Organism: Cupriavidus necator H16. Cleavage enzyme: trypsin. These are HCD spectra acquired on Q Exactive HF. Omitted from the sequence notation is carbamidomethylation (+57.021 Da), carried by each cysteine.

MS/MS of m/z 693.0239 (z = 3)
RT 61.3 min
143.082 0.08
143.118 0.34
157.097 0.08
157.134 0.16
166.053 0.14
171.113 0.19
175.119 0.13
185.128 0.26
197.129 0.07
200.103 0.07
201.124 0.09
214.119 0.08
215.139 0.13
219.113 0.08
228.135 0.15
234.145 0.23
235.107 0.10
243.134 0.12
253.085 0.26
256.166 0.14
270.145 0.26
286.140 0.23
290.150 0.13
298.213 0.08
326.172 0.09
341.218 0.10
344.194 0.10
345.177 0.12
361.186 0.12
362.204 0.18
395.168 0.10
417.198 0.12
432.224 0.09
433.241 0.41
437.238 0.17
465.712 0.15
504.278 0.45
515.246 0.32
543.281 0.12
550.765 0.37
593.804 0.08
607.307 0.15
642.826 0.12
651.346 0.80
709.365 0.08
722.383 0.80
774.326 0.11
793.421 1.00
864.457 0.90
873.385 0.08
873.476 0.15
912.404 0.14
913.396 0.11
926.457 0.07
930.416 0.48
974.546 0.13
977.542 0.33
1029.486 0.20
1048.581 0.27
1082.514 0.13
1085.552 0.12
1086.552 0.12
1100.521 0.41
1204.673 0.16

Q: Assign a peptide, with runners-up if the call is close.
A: SSLEGNDAVGVALAAAFAAQSK
Confidence: 0.99

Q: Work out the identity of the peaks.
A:
234.145: y2
362.204: y3
433.241: y4
504.278: y5
651.346: y6
722.383: y7
793.421: y8
864.457: y9
977.542: y10
1048.581: y11
1204.673: y13
417.198: b4
774.326: b8
930.416: b10
1029.486: b11
1100.521: b12
344.194: y3-H2O
345.177: y3-NH3
270.145: b3-H2O
912.404: b10-H2O
913.396: b10-NH3
1082.514: b12-H2O
143.082: AA internal
143.118: AV-CO internal
157.097: VG internal
157.134: AL-CO internal
171.113: AV internal
185.128: AL internal
200.103: AQ internal
201.124: SL internal
214.119: AAA internal
215.139: LE-CO internal
219.113: AF internal
228.135: AVG internal
243.134: LE internal
256.166: VGV internal
286.140: DAV internal
290.150: AAF internal
341.218: GVAL internal
361.186: AAAF internal

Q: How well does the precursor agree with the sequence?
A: The calculated m/z comes out at 693.0235, for an error of +0.5 ppm.

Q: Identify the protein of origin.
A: Alkyl hydroperoxide reductase AhpD (ahpD, Q0KBM7), residues 29 to 50.

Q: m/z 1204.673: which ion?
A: Peak m/z 1204.673 -> y13: the last 13 residues (GVALAAAFAAQSK), charge 1+.

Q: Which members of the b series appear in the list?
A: b4, b8, b10, b11 and b12.